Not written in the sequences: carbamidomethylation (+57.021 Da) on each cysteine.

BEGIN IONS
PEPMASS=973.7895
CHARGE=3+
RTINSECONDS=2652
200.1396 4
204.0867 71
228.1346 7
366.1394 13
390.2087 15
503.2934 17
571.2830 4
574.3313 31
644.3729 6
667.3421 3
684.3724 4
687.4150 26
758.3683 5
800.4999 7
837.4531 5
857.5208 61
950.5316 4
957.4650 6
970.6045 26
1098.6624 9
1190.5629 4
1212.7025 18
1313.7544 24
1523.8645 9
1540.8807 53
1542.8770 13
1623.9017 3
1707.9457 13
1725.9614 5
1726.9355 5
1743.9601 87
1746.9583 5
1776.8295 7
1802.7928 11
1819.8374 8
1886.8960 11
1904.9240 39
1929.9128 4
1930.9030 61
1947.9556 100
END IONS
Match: N(+1378.48)LTNQLGLLAINTR - very likely
Calculated mass: 2918.3490 Da; Error: -0.8 ppm; Backbone bonds with an ion: 10 of 13; From protein: Myeloperoxidase (Mpo, P11247); Position in protein: 329-342; Organism: Mus musculus; Neutral mass: 2918.347 Da
Fragment assignments:
ion	m/z
a2	200.1396
ox HexNAc	204.0867
b2	228.1346
ox HexHexNAc	366.1394
y3	390.2087
y4	503.2934
b5	571.2830
y5	574.3313
b6-NH3	667.3421
b6	684.3724
y6	687.4150
y7	800.4999
b8-NH3	837.4531
y8	857.5208
b9-NH3	950.5316
y9	970.6045
y10	1098.6624
y11	1212.7025
y12	1313.7544
Y0	1540.8807
Y1	1743.9601

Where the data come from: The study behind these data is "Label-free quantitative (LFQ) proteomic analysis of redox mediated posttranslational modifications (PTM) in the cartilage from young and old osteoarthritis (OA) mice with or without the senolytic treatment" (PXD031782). The sample was prepared from Mus musculus. Conditions of this sample: strain: C57BL/6; material: knee joint cartilage; health: osteoarthritis (anterior cruciate ligament transection). Digestion was done with trypsin. Source instrument: Q Exactive HF.